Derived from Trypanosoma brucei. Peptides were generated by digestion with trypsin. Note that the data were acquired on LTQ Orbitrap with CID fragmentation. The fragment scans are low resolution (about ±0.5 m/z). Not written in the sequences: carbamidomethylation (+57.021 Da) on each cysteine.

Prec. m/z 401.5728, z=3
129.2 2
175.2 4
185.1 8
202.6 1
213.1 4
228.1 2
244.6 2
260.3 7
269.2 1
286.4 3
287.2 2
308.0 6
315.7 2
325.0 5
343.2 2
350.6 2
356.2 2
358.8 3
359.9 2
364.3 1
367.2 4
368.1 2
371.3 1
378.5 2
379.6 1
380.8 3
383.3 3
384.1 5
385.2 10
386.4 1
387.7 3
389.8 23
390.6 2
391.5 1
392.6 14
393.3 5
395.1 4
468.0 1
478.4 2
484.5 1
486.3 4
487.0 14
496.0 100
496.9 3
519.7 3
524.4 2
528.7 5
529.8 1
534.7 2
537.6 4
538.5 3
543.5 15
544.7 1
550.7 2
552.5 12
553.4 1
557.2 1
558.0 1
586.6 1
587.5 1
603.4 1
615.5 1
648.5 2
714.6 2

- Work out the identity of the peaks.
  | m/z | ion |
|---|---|
| 260.3 | y4 2+ |
| 496.0 | y8 2+ |
| 552.5 | y9 2+ |
| 213.1 | b2 |
| 528.7 | b9 2+ |
| 487.0 | y8-H2O 2+ |
| 543.5 | y9-H2O 2+ |
| 185.1 | a2 |

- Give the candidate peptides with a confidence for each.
  VLTLKEDKEK, 0.95

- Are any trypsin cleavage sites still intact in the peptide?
  No cut occurred after K5 and K8, so the count is 2.

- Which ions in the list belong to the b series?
  b2 and b9.